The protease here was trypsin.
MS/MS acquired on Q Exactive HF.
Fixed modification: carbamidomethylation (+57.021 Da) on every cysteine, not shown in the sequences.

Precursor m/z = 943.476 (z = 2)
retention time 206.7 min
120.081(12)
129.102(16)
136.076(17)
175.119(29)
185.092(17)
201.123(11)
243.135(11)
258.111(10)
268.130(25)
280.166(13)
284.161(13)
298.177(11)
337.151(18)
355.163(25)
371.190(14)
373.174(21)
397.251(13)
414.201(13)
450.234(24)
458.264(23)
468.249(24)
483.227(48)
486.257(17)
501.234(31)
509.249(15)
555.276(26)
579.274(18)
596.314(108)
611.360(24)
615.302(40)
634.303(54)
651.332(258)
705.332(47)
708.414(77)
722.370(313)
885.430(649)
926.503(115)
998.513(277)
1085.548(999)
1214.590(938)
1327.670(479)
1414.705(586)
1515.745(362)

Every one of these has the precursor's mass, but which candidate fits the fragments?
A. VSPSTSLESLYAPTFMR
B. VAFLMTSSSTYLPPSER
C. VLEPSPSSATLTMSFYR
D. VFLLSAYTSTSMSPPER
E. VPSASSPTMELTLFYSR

A

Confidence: 99%
Peaks accounted for: 120.081 is immonium F; 136.076 is immonium Y; 175.119 is y1; 185.092 is int. SP; 201.123 is int. SL; 243.135 is int. LE; 284.161 is b3; 371.190 is b4; 373.174 is int. SPST; 486.257 is int. PSTSL; 615.302 is int. PSTSLE; 634.303 is y5-NH3; 651.332 is y5; 705.332 is y6-NH3; 722.370 is y6; 885.430 is y7; 998.513 is y8; 1085.548 is y9; 1214.590 is y10; 1327.670 is y11; 1414.705 is y12; 1515.745 is y13